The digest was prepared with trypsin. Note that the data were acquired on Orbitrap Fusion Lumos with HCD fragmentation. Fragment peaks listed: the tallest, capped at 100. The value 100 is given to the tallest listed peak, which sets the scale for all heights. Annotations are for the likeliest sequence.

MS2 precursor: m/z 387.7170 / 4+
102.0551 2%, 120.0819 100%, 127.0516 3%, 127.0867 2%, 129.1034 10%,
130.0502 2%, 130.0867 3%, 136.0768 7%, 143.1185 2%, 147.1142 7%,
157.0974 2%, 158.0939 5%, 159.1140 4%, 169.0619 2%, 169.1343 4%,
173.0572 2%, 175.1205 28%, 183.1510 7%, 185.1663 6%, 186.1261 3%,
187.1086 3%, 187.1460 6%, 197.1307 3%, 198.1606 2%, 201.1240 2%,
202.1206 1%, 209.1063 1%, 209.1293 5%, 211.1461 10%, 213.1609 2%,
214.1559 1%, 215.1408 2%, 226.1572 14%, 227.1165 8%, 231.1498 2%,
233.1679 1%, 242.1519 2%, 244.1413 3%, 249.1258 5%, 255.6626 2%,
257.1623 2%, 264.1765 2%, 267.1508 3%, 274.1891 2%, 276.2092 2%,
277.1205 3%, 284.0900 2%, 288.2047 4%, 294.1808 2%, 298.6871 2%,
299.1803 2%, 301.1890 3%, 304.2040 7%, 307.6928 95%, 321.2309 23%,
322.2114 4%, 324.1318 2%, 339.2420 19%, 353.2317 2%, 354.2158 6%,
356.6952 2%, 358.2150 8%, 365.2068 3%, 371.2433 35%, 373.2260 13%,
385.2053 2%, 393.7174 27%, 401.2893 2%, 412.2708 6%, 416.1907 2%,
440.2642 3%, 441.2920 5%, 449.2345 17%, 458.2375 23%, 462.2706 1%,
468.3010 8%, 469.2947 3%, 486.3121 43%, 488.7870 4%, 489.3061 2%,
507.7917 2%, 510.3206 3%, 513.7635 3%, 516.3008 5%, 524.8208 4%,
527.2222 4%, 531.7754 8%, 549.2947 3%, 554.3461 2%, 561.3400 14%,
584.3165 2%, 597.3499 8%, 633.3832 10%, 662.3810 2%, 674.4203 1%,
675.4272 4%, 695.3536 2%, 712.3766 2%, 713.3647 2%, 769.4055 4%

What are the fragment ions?
102.0551: imm E, 120.0819: imm F, 158.0939: y1-NH3+, 169.1343: PV-CO internal, 173.0572: GD internal, 175.1205: y1+, 183.1510: PI-CO internal, 186.1261: y3++, 197.1307: PV internal, 198.1606: a2+, 209.1293: b2-NH3+, 211.1461: PI internal, 226.1572: b2+, 244.1413: SR internal, 249.1258: FE-CO internal, 255.6626: y4-NH3++, 257.1623: y2-NH3+, 264.1765: y4++, 274.1891: y2+, 277.1205: FE internal, 298.6871: y5-H2O++, 299.1803: y5-NH3++, 307.6928: y5++, 321.2309: b3-H2O+, 322.2114: b3-NH3+, 339.2420: b3+, 353.2317: y3-H2O+, 354.2158: y3-NH3+, 356.6952: y6-NH3++, 358.2150: PIF internal, 365.2068: y6++, 371.2433: y3+, 385.2053: y7-NH3++, 393.7174: y7++, 416.1907: GDSR internal, 440.2642: SRPV internal, 449.2345: y8-H2O++, 458.2375: y8++, 468.3010: b4-H2O+, 486.3121: b4+, 510.3206: y4-NH3+, 531.7754: y9++, 597.3499: y5-NH3+, 633.3832: b5+, 712.3766: y6-NH3+, 769.4055: y7-NH3+

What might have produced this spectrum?
KPIFFEGDSRPVR, secure

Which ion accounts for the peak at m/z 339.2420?
mz=339.2420; ion=b3+; description=the first 3 residues (KPI), charge 1+

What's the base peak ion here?
m/z 120.0819 = imm F; the immonium ion of phenylalanine.